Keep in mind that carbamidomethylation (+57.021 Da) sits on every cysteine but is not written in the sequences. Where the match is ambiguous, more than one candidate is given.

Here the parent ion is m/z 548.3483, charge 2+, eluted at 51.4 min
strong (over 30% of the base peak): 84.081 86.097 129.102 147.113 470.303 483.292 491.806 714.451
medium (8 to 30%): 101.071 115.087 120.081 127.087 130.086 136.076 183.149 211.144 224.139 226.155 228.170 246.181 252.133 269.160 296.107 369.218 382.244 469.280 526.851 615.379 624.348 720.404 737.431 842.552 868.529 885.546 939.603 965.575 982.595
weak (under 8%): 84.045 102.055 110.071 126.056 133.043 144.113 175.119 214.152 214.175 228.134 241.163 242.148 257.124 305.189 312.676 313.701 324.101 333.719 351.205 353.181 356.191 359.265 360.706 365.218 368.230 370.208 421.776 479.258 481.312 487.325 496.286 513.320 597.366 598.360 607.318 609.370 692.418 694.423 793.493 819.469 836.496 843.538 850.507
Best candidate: (carb)-IPKVQQLVK (prob. 50%); or IPK(carb)VQQLVK (prob. 30%); or something else (prob. 20%)
The peaks do not settle the modification site.
Peak annotations, assuming the first: imm Q-NH3 at 84.045, imm K-NH3 at 84.081, imm L/I at 86.097, imm Q at 101.071, a1 at 129.102, y1-NH3 at 130.086, y1 at 147.113, a2 at 226.155, int(VQ) at 228.134, y2-H2O at 228.170, b4²⁺ at 241.163, int(QL) at 242.148, y2 at 246.181, int(QQ) at 257.124, b5²⁺ at 305.189, int(VQQ) at 356.191, y3 at 359.265, b6-NH3²⁺ at 360.706, b3-NH3 at 365.218, b6²⁺ at 369.218, int(QQL) at 370.208, b3 at 382.244, y7²⁺ at 421.776, int(VQQL) at 469.280, y8²⁺ at 470.303, b4 at 481.312, y4 at 487.325, y5-NH3 at 598.360, b5 at 609.370, y5 at 615.379, int(PKVQQL) at 694.423, y6 at 714.451, b6-NH3 at 720.404, b6 at 737.431, y7 at 842.552, b7 at 850.507, y8 at 939.603

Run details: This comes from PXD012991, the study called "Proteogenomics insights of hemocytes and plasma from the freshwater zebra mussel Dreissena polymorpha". The analysed material came from Dreissena polymorpha. The proteins underwent trypsin digestion. MS/MS acquired on Q Exactive.